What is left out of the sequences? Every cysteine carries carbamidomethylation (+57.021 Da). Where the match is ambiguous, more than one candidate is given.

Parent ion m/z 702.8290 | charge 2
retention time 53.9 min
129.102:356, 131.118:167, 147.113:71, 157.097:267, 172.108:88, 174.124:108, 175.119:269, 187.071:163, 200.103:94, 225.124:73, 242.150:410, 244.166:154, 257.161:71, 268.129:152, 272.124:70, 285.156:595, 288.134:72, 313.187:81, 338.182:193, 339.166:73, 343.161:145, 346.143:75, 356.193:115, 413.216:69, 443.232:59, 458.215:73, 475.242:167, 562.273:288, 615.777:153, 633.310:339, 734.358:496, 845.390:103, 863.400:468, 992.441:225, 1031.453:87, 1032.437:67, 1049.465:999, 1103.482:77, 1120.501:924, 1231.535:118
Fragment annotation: {"y1 +R": 175.119, "y2 +Y": 338.182, "y3 +H": 475.242, "y4 +S": 562.273, "y5 +A": 633.310, "y6 +T": 734.358, "y7 +E": 863.400, "y8 +E": 992.441, "y9 +G": 1049.465, "y10 +A": 1120.501, "b1 +(+43.01)-L": 157.097, "b2 +Q": 285.156, "b3 +A": 356.193, "b4 +G": 413.216, "b11^2": 615.777, "y3-17": 458.215, "y7-18": 845.390, "y9-18": 1031.453, "y9-17": 1032.437, "y10-17": 1103.482, "y11-17": 1231.535, "b2-17": 268.129, "b3-17": 339.166, "a1": 129.102, "a2": 257.161, "int(QA-28)": 172.108, "int(GE)": 187.071, "int(QA)": 200.103}
Leading candidate: (+43.01)-LQAGEETASHYR
Probability correct: 0.99
Could also be: -
Calculated monoisotopic mass: 1403.6430 Da | Mass error: +0.3 ppm | Intensity explained: 83% | Backbone bonds with an ion: 11 of 11 | Source protein: Neurochondrin (NCDN, Q9UBB6) | Protein's organism: Homo sapiens

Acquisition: Sampled organism(s): Homo sapiens. Recorded for this sample: clinical group: histologically normal; time: fetal; material: brain; extract: basic reversed-phase peptide fractionation; method: basic reversed-phase fractionation, LTQ Orbitrap Elite; fraction: 06. Proteins were subjected to digestion with trypsin. Acquired with HCD fragmentation.